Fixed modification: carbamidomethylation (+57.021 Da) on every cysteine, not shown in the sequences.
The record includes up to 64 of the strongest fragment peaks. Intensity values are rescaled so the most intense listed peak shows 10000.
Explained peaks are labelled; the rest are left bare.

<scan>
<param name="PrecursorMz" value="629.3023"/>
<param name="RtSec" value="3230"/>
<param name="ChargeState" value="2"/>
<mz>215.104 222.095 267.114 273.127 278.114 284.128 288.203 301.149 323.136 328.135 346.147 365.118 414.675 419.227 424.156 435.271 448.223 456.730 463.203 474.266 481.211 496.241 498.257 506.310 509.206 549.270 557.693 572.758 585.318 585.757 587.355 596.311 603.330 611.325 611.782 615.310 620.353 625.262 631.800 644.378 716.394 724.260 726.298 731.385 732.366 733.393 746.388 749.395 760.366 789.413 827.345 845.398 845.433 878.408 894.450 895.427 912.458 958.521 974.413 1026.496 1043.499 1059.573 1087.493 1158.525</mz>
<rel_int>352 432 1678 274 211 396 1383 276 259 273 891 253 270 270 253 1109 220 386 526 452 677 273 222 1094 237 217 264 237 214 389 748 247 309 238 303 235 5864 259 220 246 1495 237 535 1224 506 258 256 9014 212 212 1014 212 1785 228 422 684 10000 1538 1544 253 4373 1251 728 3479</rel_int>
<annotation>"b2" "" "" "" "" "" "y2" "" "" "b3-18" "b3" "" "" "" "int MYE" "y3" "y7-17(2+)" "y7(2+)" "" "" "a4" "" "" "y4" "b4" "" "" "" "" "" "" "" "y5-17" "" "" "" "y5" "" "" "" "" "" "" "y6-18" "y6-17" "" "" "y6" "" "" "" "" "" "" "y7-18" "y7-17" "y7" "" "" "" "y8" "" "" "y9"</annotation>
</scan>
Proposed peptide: VDMYENAFIR 99%
Monoisotopic mass: 1256.5860 Da
Precursor error: +3.2 ppm
Share of listed intensity explained: 67%
Bonds covered: 8 of 9
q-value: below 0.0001
Neutral mass: 1256.590 Da
Order taken from the database: I9-R10

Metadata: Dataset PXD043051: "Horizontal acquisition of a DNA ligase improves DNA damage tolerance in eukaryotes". The sample comes from Adineta vaga. Recorded for this sample: material: whole animal soluble protein extract. Proteolysis: trypsin. Data acquired on timsTOF Pro.